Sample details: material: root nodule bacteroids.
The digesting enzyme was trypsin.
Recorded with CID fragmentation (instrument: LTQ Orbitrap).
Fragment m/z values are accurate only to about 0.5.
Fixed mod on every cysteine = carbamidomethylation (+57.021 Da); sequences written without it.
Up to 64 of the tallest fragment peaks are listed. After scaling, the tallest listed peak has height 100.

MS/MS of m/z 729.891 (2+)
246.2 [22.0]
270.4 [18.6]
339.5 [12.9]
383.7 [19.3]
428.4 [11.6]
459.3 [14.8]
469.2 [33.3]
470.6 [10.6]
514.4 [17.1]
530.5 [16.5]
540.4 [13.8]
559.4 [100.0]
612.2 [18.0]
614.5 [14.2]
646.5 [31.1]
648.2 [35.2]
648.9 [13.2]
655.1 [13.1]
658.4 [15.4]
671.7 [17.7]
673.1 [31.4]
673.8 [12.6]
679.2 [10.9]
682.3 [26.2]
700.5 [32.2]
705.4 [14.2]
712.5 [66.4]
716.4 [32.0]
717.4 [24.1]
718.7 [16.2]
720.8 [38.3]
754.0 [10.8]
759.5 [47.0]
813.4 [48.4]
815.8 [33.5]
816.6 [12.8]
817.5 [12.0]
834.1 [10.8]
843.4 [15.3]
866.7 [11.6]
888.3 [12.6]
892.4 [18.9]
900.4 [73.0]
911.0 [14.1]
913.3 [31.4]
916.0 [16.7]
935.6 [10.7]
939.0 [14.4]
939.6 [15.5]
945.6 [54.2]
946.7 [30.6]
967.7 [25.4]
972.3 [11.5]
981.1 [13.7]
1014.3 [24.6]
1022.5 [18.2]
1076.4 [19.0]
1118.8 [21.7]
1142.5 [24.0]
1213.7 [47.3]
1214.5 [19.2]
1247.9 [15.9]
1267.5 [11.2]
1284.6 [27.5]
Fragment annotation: y2 = 246.2; y5 = 559.4; y6 = 646.5; y7 = 759.5; y8 = 888.3; y9 = 945.6; y10 = 1076.4; b3 = 270.4; b5 = 514.4; b7 = 700.5; b8 = 813.4; b9 = 900.4; b11 = 1142.5; b12 = 1213.7; b13 = 1284.6; y4-NH3 = 428.4; b7-H2O = 682.3; precursor-H2O++ = 720.8; y9 isotope = 946.7; b12 isotope = 1214.5
Peptide matches:
1) AVVIMGELSNQAAR (confidence 0.99)
Modifications: none
Chemical formula: C61H107N19O20S
Calculated monoisotopic mass: 1457.7660 Da
Share of listed intensity explained: 46%
Backbone bonds with an ion: 10 of 13
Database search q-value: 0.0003
Order taken from the database: A1-V3, N10-Q11